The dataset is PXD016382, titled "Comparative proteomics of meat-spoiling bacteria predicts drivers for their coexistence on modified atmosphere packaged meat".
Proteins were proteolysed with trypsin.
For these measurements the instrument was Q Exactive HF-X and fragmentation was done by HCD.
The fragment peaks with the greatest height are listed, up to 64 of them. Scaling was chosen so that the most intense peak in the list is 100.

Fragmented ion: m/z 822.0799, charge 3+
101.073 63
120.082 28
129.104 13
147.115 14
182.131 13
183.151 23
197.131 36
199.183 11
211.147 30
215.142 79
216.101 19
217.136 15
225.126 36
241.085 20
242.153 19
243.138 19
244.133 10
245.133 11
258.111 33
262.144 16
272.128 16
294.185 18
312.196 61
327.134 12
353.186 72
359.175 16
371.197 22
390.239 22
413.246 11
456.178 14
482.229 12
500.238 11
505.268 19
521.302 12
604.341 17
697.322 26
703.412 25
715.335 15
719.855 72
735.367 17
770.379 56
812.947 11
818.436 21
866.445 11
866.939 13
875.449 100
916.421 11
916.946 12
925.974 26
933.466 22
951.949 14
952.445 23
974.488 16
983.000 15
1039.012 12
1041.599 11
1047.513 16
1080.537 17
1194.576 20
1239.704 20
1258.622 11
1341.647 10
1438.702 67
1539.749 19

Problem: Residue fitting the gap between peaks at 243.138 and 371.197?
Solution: Observed 128.059, residue mass 128.059, matched to glutamine (Q).

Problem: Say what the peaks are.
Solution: y1 +K at 147.115 | y2 +D at 262.144 | y3 +K at 390.239 | y4 +D at 505.268 | y5 +V at 604.341 | y6 +V at 703.412 | y7 +D at 818.436 | y8 +D at 933.466 | y9 +F at 1080.537 | y10 +N at 1194.576 | y11 +F at 1341.647 | y12 +P at 1438.702 | y12^2 at 719.855 | y13 +T at 1539.749 | y13^2 at 770.379 | y15^2 +PI at 875.449 | y16^2 +T at 925.974 | y17^2 +N at 983.000 | y18^2 +E at 1047.513 | b2 +EL at 243.138 | b3 +Q at 371.197 | b4 +E at 500.238 | b6 +NT at 715.335 | y1-H2O at 129.104 | y2-H2O at 244.133 | y15-H2O^2 at 866.445 | y15-NH3^2 at 866.939 | y17-NH3^2 at 974.488 | y18-NH3^2 at 1039.012 | b2-H2O at 225.126 | b3-H2O at 353.186 | b4-H2O at 482.229 | b6-H2O at 697.322 | a2 at 215.142 | int(PI-CO) at 183.151 | int(PI) at 211.147 | int(NT) at 216.101 | int(PF-CO) at 217.136 | int(LQ) at 242.153 | int(PF) at 245.133 | int(QE) at 258.111 | int(TPI-H2O) at 294.185 | int(TPI) at 312.196 | int(PFN) at 359.175 | int(TPIT) at 413.246 | imm. Q at 101.073 | imm. F at 120.082

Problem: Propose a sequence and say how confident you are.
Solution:
- ELQENTPITPFNFDDVVDKDK (prob. 0.99)

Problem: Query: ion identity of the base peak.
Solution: mz=875.449; ion=y15^2; description=the last 15 residues (PITPFNFDDVVDKDK), charge 2+

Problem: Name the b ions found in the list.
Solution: b2, b3, b4 and b6.